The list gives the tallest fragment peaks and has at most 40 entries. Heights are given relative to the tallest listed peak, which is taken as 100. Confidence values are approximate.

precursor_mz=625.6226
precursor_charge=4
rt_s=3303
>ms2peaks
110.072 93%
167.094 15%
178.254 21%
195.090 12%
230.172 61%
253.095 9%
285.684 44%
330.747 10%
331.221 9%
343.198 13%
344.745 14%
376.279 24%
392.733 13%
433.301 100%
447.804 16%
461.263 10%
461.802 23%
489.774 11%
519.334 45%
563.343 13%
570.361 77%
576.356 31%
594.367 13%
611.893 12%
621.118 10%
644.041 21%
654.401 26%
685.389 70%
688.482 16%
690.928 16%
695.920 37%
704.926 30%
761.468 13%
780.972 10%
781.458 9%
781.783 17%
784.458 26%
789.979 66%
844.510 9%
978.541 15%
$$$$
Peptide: [+229.1629]-TK[+229.1629]P[+15.9949]HVNVGTIGHVDHGK[+229.1629]
Match probability: 30%
Also possible: [+229.1629]-TK[+229.1629]PH[+15.9949]VNVGTIGHVDHGK[+229.1629] - 30%
Measured neutral mass: 2498.461 Da
Peak labels, taking the likeliest candidate:
y2 433.301
H immonium 110.072
y3 570.361
y4 685.389
b11^2 789.979
whole tag 230.172
b5^2 519.334
y3^2 285.684
b9-H2O^2 695.920
b6^2 576.356
b9^2 704.926
b8^2 654.401
y5 784.458
y1 376.279
b14^3 644.041
b2 688.482
int. GH-CO 167.094
y7 978.541
b2^2 344.745
y4^2 343.198
y5^2 392.733
b10^2 761.468
int. GH 195.090
y7^2 489.774
b11-H2O^2 780.972
y6^2 461.263
precursor-H2O^4 621.118
int. DH 253.095
b1 331.221

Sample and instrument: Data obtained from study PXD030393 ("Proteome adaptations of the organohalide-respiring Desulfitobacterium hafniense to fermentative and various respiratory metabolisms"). The sample originates from Desulfitobacterium hafniense DCB-2. The sample: strain: DCB-2; material: cells; extract: OFF-Gel peptide fraction; fraction: 11. Proteolysis: trypsin. Fragmentation: HCD; instrument: Orbitrap Fusion Lumos.